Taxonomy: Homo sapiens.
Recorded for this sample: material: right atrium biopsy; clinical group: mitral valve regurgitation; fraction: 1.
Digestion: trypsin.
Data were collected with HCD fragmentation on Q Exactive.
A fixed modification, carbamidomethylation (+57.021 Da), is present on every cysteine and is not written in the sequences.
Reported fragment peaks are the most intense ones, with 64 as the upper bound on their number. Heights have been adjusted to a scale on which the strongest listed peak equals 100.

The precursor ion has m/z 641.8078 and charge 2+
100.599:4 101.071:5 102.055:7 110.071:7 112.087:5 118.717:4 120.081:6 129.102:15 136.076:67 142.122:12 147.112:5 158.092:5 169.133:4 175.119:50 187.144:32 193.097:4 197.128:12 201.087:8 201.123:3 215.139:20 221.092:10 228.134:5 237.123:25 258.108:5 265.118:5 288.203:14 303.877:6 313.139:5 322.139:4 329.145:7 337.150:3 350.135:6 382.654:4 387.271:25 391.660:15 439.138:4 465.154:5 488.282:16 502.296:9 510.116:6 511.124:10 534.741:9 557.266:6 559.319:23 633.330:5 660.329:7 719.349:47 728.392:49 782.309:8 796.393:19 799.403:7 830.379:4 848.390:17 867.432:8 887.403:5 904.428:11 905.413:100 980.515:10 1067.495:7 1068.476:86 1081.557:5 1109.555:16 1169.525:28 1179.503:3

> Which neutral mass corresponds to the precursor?
It is 1281.601 Da, since (m/z − 1.00728) × 2 gives that value.

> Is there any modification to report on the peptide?
Yes, the peptide is modified: deamidation on Q5.

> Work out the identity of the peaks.
175.119 (y1 +R); 288.203 (y2 +L); 387.271 (y3 +V); 502.296 (y4 +D); 559.319 (y5 +G); 719.349 (y6 +C); 848.390 (y7 +Q(deam)); 905.413 (y8 +G); 1068.476 (y9 +Y); 534.741 (y9²⁺); 1169.525 (y10 +T); 215.139 (b2 +IT); 158.092 (y1-NH3); 830.379 (y7-H2O); 887.403 (y8-H2O); 197.128 (b2-H2O); 187.144 (a2); 193.097 (internal YG-CO); 221.092 (internal YG); 237.123 (internal TY-CO); 265.118 (internal TY); 322.139 (internal TYG); 350.135 (internal YGQ(deam)); 112.087 (imm(R-NH3)); 136.076 (imm(Y))

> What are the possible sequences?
{"ITYGQ(deam)CGDVLR": 0.99}